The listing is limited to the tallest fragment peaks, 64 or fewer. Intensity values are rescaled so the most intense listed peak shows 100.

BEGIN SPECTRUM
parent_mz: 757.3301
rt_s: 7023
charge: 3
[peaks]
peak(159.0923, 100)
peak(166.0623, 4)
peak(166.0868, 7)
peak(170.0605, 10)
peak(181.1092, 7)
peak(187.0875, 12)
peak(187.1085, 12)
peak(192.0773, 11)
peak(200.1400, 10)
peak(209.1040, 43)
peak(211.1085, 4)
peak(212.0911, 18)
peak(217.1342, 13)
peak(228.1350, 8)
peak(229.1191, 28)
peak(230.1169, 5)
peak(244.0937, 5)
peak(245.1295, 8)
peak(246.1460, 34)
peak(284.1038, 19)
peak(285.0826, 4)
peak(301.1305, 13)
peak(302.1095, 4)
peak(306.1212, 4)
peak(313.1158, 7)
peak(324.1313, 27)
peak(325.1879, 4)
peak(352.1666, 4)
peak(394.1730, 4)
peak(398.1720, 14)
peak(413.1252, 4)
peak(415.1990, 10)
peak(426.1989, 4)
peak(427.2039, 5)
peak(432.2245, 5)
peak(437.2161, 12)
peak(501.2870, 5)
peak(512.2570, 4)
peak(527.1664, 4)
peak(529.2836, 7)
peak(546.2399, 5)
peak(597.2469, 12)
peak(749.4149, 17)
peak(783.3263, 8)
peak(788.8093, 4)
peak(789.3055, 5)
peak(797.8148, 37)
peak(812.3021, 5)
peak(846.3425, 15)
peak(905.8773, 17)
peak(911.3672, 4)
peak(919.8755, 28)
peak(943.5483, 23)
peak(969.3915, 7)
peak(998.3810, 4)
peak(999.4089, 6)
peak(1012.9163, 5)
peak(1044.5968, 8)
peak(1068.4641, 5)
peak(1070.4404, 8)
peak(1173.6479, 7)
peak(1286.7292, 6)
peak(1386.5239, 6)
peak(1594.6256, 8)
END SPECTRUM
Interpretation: AHDLC(+57.02)WGEVNHC(+57.02)DPFWNL (confidence 99%)
PTMs: carbamidomethylation on C5 and carbamidomethylation on C12
Molecular formula: C101H136N28O29S2
Calculated mass: 2268.9469 Da
Cleavages seen: 11 of 17
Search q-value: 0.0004
Source protein: Phospholipase A2-like central domain-containing protein (NEMVEDRAFT_v1g148607, A7T773)
Protein positions: 42-59
Protein's organism: Nematostella vectensis
Specificity: one end was not made by the enzyme
Assignments: immonium W = 159.09, a2 = 181.11, b2 = 209.10, internal PF-CO = 217.13, y2-H2O = 228.14, y2-NH3 = 229.12, internal PF = 245.13, y2 = 246.15, internal WN = 301.13, b3-H2O = 306.12, b3 = 324.13, internal HC(+57.02)D = 413.13, y3-NH3 = 415.20, y3 = 432.22, b4 = 437.22, internal NHC(+57.02)D = 527.17, internal DPFW = 546.24, b5 = 597.25, b6 = 783.33, b13-H2O(2+) = 788.81, b13-NH3(2+) = 789.31, b13(2+) = 797.81, b14(2+) = 846.34, b15-NH3(2+) = 911.37, b15(2+) = 919.88, b8 = 969.39, b16(2+) = 1012.92, b9 = 1068.46, b13 = 1594.63

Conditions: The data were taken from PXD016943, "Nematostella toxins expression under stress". Species sampled: Nematostella vectensis. The sample: material: whole polyps (3 females pooled); strain: North Carolina population; treatment: control (20 °C, normal conditions). enzyme=trypsin. Spectra were recorded on Q Exactive using HCD fragmentation.